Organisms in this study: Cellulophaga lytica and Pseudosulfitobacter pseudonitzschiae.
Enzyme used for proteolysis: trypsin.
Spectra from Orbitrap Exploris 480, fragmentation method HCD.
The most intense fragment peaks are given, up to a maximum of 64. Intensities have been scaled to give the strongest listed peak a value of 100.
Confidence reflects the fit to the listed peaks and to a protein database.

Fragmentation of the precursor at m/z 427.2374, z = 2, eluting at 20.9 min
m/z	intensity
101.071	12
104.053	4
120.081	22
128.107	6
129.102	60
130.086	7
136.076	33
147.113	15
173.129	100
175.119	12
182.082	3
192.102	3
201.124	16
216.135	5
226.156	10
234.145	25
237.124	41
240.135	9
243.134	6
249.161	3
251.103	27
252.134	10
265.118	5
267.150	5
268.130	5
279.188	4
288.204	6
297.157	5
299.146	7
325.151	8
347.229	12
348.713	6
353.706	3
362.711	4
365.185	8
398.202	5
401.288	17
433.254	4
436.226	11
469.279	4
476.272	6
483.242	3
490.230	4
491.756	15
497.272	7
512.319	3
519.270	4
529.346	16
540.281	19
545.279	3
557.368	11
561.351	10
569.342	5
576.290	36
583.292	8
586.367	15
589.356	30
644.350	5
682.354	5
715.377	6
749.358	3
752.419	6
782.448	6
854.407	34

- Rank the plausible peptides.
  TYLEISK [very high, 99%]

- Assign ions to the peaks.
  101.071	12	unassigned
104.053	4	unassigned
120.081	22	unassigned
128.107	6	unassigned
129.102	60	y1-H2O
130.086	7	y1-NH3
136.076	33	Imm-Y
147.113	15	y1
173.129	100	unassigned
175.119	12	unassigned
182.082	3	unassigned
192.102	3	unassigned
201.124	16	unassigned
216.135	5	y2-H2O
226.156	10	unassigned
234.145	25	y2
237.124	41	a2
240.135	9	unassigned
243.134	6	unassigned
249.161	3	unassigned
251.103	27	unassigned
252.134	10	unassigned
265.118	5	b2
267.150	5	unassigned
268.130	5	unassigned
279.188	4	unassigned
288.204	6	unassigned
297.157	5	unassigned
299.146	7	unassigned
325.151	8	unassigned
347.229	12	y3
348.713	6	unassigned
353.706	3	unassigned
362.711	4	unassigned
365.185	8	unassigned
398.202	5	unassigned
401.288	17	unassigned
433.254	4	unassigned
436.226	11	unassigned
469.279	4	unassigned
476.272	6	y4
483.242	3	unassigned
490.230	4	unassigned
491.756	15	unassigned
497.272	7	unassigned
512.319	3	unassigned
519.270	4	unassigned
529.346	16	unassigned
540.281	19	unassigned
545.279	3	unassigned
557.368	11	unassigned
561.351	10	unassigned
569.342	5	unassigned
576.290	36	unassigned
583.292	8	unassigned
586.367	15	unassigned
589.356	30	y5
644.350	5	unassigned
682.354	5	unassigned
715.377	6	unassigned
749.358	3	unassigned
752.419	6	y6
782.448	6	unassigned
854.407	34	unassigned
Apparently also in the isolation window: TVPKGDVFAMSK (3+, m/z 427.23): b2 201.124, y3 365.185, y4 436.226, y5 583.292, y8 854.407